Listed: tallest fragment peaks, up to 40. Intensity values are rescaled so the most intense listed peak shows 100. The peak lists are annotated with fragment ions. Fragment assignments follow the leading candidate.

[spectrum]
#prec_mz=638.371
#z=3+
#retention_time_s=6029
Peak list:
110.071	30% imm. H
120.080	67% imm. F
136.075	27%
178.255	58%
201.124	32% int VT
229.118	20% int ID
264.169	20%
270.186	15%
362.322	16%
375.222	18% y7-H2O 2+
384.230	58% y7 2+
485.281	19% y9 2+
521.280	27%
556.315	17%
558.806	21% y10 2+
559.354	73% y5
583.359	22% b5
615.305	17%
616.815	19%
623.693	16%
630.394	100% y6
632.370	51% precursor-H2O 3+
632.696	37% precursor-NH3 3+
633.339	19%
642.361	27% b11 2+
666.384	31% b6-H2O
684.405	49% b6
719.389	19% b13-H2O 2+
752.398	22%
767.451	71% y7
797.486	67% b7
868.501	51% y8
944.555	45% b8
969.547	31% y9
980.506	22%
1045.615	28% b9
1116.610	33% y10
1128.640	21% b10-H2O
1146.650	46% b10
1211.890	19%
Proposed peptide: RIDVVTIFTTHATLLGR
Match probability: 99%
Also possible: nothing close
Molecular formula: C86H145N25O24
Calculated mass: 1912.0894 Da
Matched intensity: 77%
Cleavages seen: 8 of 16
Observed mass: 1912.091 Da

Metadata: Sample details: organism: Saccharomyces cerevisiae. Enzyme: trypsin. These are HCD spectra.